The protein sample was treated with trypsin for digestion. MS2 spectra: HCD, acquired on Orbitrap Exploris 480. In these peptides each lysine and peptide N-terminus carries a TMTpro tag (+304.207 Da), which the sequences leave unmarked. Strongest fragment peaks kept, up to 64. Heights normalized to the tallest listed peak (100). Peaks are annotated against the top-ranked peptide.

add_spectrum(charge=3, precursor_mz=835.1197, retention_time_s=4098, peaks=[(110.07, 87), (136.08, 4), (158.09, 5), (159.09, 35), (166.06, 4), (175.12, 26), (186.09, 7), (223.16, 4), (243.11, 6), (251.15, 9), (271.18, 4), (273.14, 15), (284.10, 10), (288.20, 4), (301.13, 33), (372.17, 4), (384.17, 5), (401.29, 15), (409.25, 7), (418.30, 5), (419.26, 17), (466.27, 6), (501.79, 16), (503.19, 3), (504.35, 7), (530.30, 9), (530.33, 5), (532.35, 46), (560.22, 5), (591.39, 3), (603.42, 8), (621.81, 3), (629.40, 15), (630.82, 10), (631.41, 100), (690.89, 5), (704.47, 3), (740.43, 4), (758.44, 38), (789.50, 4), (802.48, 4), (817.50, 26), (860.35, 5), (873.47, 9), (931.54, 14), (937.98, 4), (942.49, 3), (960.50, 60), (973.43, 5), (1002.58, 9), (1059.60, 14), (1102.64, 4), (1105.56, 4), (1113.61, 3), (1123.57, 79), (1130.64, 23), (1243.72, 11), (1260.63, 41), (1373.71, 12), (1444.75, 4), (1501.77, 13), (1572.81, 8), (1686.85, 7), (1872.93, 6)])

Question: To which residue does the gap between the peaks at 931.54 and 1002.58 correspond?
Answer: Gap 71.04: alanine (A), residue mass 71.04.

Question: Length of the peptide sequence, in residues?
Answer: The peptide is 19 residues long.

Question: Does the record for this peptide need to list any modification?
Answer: The answer is no.

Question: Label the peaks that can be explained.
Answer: 110.07 = Imm-H, 136.08 = Imm-Y, 158.09 = y1-NH3, 159.09 = Imm-W, 175.12 = y1, 186.09 = internal NA, 223.16 = internal LH-CO, 243.11 = internal NAG, 251.15 = internal LH, 271.18 = y2-NH3, 273.14 = internal WN-CO, 288.20 = y2, 301.13 = internal WN, 372.17 = internal WNA, 401.29 = y3, 419.26 = b1, 503.19 = internal HYSD, 504.35 = a2, 530.33 = y4, 532.35 = b2, 603.42 = a3, 621.81 = y10-H2O++, 629.40 = y5, 630.82 = y10++, 631.41 = b3, 690.89 = b10++, 740.43 = y6-H2O, 758.44 = y6, 789.50 = a4, 817.50 = b4, 873.47 = y7, 931.54 = b5, 937.98 = b14++, 942.49 = y8-H2O, 960.50 = y8, 1002.58 = b6, 1059.60 = b7, 1102.64 = a8, 1105.56 = y9-H2O, 1113.61 = b8-NH3, 1123.57 = y9, 1130.64 = b8, 1243.72 = b9, 1260.63 = y10, 1373.71 = y11, 1444.75 = y12, 1501.77 = y13, 1572.81 = y14, 1686.85 = y15, 1872.93 = y16

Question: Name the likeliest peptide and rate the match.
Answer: NLVWNAGALHYSDEVEIIR, 0.99

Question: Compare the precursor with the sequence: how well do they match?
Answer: The error is +7.2 ppm relative to the theoretical m/z of 835.1137.

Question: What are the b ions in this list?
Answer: b1, b2, b3, b4, b5, b6, b7, b8, b9, b10 and b14.

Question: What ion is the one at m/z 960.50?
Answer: m/z 960.50 is labelled y8, which refers to the last 8 residues (SDEVEIIR), charge 1+.

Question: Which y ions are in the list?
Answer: y1, y2, y3, y4, y5, y6, y7, y8, y9, y10, y11, y12, y13, y14, y15 and y16.